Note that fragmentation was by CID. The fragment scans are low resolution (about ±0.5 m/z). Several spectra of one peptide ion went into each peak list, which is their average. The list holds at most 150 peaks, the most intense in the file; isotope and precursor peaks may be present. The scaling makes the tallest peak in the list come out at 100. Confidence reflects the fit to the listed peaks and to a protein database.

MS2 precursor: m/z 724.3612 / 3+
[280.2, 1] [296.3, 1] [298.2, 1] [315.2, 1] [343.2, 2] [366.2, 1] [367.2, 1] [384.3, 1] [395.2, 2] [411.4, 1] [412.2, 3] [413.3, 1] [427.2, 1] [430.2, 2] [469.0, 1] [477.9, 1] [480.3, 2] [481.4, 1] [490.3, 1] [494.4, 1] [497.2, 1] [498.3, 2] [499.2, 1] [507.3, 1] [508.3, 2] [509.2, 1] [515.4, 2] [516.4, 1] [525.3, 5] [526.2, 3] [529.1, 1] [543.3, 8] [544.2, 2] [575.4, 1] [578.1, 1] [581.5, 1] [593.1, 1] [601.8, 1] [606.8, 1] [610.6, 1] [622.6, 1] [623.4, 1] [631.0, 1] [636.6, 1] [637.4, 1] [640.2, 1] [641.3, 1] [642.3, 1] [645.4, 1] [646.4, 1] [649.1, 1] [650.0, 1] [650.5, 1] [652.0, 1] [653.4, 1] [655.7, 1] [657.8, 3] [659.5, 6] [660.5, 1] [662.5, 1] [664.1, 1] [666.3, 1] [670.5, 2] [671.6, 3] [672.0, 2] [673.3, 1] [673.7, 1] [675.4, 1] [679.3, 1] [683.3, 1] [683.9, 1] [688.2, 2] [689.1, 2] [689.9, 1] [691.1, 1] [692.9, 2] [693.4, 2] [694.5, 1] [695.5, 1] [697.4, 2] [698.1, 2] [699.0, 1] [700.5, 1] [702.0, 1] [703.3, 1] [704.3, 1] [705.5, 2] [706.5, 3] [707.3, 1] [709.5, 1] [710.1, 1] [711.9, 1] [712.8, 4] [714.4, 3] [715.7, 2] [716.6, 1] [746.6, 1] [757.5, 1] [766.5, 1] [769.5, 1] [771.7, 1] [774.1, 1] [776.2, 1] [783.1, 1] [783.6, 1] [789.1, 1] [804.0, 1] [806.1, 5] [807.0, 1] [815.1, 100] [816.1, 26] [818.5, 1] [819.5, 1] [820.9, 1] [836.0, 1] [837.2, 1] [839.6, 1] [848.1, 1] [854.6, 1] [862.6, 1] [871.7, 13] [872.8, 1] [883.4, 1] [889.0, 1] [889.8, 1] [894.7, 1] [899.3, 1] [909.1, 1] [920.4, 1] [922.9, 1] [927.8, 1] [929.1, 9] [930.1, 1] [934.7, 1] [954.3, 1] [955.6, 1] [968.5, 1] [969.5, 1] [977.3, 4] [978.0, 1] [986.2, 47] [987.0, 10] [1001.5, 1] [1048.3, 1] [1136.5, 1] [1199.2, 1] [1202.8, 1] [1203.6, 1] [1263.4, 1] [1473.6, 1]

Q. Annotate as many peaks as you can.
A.
mz,ion
815.1,y14^2+
986.2,y17^2+
871.7,y15^2+
929.1,y16^2+
543.3,b5
659.5,y11^2+
806.1,y14-H2O^2+
525.3,b5-H2O
412.2,b4-H2O
544.2,b5 13C
413.3,b4-H2O 13C

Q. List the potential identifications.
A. SLNDLPTIDM[+15.9949]TPYAEKPIH
Confidence: firm, 99%
Runners-up: nothing close

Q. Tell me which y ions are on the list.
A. y11, y14, y15, y16 and y17.

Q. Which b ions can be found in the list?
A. b5.

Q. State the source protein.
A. Ornithine aminotransferase car2 (car2, Q9P7L5), residues 420 to 438.

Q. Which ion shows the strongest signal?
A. The ion at m/z 815.1 is y14^2+, corresponding to the last 14 residues (PTIDMTPYAEKPIH), charge 2+.